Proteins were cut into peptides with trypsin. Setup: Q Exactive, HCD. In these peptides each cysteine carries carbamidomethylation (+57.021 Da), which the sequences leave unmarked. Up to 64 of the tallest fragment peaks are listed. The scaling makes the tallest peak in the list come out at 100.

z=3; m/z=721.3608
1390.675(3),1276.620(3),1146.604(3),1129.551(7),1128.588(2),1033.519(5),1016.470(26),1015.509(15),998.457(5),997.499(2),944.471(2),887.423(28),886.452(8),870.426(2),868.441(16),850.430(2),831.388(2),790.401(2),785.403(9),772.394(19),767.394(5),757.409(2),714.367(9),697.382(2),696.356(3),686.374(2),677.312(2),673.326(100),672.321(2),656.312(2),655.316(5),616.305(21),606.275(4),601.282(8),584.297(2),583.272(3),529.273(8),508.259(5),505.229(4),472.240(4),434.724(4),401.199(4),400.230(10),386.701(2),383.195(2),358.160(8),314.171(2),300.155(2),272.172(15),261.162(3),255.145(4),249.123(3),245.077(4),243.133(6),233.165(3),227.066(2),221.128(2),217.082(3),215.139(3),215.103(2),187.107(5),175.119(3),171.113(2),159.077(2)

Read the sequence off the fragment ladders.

Charge 3+ and m/z 721.3608 put the neutral mass of the precursor at 2161.061 Da.

From the C-terminus, the y series, with water plus one proton (19.018) as its origin:
y1 175.119: +156.101 = R
y2 272.172: +97.053 = P
y3 400.230: +128.058 = Q
y4 529.273: +129.043 = E
y5 616.305: +87.032 = S
y6 673.326: +57.021 = G
y7 772.394: +99.068 = V
y8 887.423: +115.029 = D
y9 1016.470: +129.047 = E
y10 1129.551: +113.081 = L/I
y11 1276.620: +147.069 = F
From the last y ion to the intact peptide (MH+): 885.45 = a gap (residues unknown)

b ladder as read from the N-terminus, with a proton (1.007) as the base:
b2 159.077: +158.070 = perhaps A + S, or G + T (order unknown)
b4 401.199: +242.122 = perhaps E + L/I, or K + N (order unknown)
b5 472.240: +71.041 = A
b6 601.282: +129.042 = E
b7 714.367: +113.085 = L/I
b8 785.403: +71.036 = A
b9 886.452: +101.049 = T
b10 1033.519: +147.067 = F
b11 1146.604: +113.085 = L/I
b13 1390.675: +244.071 = perhaps D + E, or M(+15.99) + P (order unknown)

Reading, N- to C-terminus: <158.070><242.122>AELATFLEDVGSEQPR (unresolved stretches are given as masses). L is written for L/I.

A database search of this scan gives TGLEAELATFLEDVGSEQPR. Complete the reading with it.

Gap 158.070 -> TG (158.069)
Gap 242.122 -> LE (242.127)
Calculated mass 2161.054 Da; observed 2161.061 Da.

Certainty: very high, 99%
Annotated peaks: 159.077 -> b2; 171.113 -> internal-GL; 175.119 -> y1; 187.107 -> internal-DV-CO; 215.103 -> internal-DV; 215.139 -> internal-LE-CO; 217.082 -> internal-SE; 221.128 -> internal-TF-CO; 227.066 -> internal-ED-H2O; 233.165 -> internal-FL-CO; 243.133 -> internal-LE; 245.077 -> internal-ED; 249.123 -> internal-TF; 255.145 -> y2-NH3; 261.162 -> internal-FL; 272.172 -> y2; 300.155 -> internal-GLE; 314.171 -> internal-LEA; 358.160 -> internal-LED; 383.195 -> b4-H2O; 386.701 -> y7^2+; 400.230 -> y3; 401.199 -> b4; 472.240 -> b5; 505.229 -> internal-FLED; 529.273 -> y4; 583.272 -> b6-H2O; 601.282 -> b6; 616.305 -> y5; 655.316 -> y6-H2O; 673.326 -> y6; 686.374 -> a7; 696.356 -> b7-H2O; 714.367 -> b7; 757.409 -> a8; 767.394 -> b8-H2O; 772.394 -> y7; 785.403 -> b8; 868.441 -> b9-H2O; 886.452 -> b9; 887.423 -> y8; 998.457 -> y9-H2O; 1015.509 -> b10-H2O; 1016.470 -> y9; 1033.519 -> b10; 1128.588 -> b11-H2O; 1129.551 -> y10; 1146.604 -> b11; 1276.620 -> y11; 1390.675 -> b13